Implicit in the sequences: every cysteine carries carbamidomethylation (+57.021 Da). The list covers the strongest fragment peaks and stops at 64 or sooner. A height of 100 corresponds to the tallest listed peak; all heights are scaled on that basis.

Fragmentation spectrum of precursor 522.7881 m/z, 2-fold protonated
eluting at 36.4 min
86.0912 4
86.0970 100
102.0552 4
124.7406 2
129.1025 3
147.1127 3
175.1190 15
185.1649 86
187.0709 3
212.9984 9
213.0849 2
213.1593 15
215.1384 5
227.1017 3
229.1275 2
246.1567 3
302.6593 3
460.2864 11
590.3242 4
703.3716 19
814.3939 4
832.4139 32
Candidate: VIEGGETLAR - very strong
PTMs: none
Formula: C44H77N13O16
Calculated mass: 1043.5611 Da
Precursor mass error: +0.5 ppm
Backbone bonds with an ion: 5 of 9
Peak identities:
175.1190	y1
246.1567	y2
460.2864	y4
703.3716	y7
832.4139	y8
213.1593	b2
229.1275	y2-NH3
185.1649	a2
187.0709	EG internal
215.1384	TL internal
86.0970	imm L/I
102.0552	imm E

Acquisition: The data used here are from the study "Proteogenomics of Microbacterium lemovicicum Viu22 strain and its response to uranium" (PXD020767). Organism: Microbacterium sp. LEw-1055. Sample conditions: strain: Viu22. Proteins were proteolysed with trypsin. Measurements were performed with Q Exactive HF as the instrument.